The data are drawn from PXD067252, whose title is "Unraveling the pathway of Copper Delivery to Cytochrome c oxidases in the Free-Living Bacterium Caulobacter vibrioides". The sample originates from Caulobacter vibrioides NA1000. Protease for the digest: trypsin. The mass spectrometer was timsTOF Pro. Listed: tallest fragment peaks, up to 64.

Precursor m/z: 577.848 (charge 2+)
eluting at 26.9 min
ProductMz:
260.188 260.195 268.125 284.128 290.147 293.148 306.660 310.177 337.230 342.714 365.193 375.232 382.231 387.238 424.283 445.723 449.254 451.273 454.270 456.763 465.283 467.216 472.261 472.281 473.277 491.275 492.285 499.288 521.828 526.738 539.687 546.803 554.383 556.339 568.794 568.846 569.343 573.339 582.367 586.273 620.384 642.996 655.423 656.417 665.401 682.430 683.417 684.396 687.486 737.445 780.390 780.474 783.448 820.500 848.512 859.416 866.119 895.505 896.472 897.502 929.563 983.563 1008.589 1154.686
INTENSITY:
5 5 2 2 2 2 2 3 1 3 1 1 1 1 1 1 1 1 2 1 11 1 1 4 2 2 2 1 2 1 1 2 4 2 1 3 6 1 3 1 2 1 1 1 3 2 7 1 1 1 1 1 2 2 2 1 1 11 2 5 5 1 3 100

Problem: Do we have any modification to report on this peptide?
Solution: No modifications to list.

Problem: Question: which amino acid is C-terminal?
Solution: K (lysine).

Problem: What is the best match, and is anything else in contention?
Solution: RVAAALTPDLK (confidence 0.98)

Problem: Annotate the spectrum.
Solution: 260.195 y2, 382.231 b8-NH3++, 451.273 b5-H2O, 454.270 y4-H2O, 472.281 y4, 491.275 y10-NH3++, 568.846 p-H2O++, 569.343 p-NH3++, 582.367 b6, 655.423 a7, 665.401 b7-H2O, 683.417 b7, 780.474 b8, 895.505 b9, 1008.589 b10, 1154.686 p

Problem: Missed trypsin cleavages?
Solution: 1 altogether: after R1.

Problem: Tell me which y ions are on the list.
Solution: y2 and y4.